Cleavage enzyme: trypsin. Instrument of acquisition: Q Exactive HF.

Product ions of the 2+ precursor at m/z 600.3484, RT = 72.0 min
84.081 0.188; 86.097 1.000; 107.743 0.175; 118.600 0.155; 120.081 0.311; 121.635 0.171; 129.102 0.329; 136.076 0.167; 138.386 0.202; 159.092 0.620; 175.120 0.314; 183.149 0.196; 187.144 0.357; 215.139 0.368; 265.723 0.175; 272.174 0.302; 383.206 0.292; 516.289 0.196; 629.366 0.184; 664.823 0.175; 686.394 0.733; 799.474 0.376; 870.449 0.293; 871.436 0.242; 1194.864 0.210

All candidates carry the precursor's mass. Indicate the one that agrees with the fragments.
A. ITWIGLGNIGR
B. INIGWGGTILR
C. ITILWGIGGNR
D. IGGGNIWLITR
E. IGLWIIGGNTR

The answer is A. Matched b and y ions by option: 6 for A, 1 for B, 3 for C, 1 for D and 1 for E.

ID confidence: confident, 99%
Peak identities:
  86.097 imm. L/I
  159.092 imm. W
  175.120 y1
  187.144 a2
  215.139 b2
  383.206 b3-H2O
  516.289 y5
  629.366 y6
  686.394 y7
  799.474 y8